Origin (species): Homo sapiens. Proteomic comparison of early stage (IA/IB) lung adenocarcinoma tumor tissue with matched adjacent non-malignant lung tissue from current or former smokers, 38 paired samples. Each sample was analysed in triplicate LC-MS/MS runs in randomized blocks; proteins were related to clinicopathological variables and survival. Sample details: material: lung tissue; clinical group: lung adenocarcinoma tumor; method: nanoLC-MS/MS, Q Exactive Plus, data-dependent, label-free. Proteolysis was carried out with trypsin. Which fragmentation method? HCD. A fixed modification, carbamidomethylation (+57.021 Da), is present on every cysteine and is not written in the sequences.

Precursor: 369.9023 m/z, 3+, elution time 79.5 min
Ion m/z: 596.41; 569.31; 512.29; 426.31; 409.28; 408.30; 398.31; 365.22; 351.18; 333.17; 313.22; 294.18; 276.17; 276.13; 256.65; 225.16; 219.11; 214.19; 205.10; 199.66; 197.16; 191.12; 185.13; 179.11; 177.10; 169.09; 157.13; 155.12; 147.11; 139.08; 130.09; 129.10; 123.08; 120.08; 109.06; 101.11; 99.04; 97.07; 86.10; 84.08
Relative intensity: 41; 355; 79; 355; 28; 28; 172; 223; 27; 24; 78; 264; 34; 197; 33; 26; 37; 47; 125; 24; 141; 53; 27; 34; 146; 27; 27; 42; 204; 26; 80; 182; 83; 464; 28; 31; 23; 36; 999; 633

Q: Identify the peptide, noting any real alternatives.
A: KIAILGFAFK (0.99)

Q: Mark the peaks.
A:
ion	m/z
y(1)	147.11
y(2)	294.18
y(3)	365.22
y(4)	512.29
y(4)²⁺	256.65
y(5)	569.31
b(3)	313.22
b(4)	426.31
b(6)	596.41
y(1)-H2O	129.10
y(1)-NH3	130.09
y(2)-H2O	276.17
b(2)-NH3	225.16
b(4)-H2O	408.30
b(4)-NH3	409.28
a(1)	101.11
a(2)	214.19
a(4)	398.31
int IA-CO	157.13
int GF-CO	177.10
int IA	185.13
int FA-CO	191.12
int GF	205.10
int FA	219.11
int GFA	276.13
immonium K-NH3	84.08
immonium L/I	86.10
immonium F	120.08

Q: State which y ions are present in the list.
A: y1, y2, y3, y4 and y5.